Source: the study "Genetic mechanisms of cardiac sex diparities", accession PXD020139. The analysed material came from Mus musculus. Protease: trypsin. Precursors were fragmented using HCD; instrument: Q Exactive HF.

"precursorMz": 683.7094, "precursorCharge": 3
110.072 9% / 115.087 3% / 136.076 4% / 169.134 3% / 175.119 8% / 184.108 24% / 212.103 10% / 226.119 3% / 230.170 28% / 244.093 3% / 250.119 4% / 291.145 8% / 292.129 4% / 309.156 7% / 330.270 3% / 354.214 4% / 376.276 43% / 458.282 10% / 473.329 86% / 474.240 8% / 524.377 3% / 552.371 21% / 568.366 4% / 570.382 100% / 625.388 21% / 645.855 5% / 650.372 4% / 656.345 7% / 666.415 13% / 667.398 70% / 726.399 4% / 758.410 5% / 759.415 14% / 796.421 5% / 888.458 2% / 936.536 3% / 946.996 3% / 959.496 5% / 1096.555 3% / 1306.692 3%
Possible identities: {"[TMT6plex]-LDERPIHAEPQYPVR": 0.90}
Modifications: a TMT 6/10/11-plex tag on the N-terminus; Matched intensity: 20%; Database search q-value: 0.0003; Neutral mass: 2048.106 Da; Stretches of unproven order: L1-D2, E3-R4, P5-I6, P10-Q11, Y12-V14
Interpreted peaks: y1 at 175.12, y6 at 759.42, y7 at 888.46, y8 at 959.50, y9 at 1096.56, y11 at 1306.69, y13²⁺ at 796.42, b2 at 458.28, b9²⁺ at 645.86, b11²⁺ at 758.41, y3-NH3 at 354.21, b4-NH3 at 726.40, b6-NH3 at 936.54, imm(H) at 110.07, imm(Y) at 136.08, cleaved tag at 230.17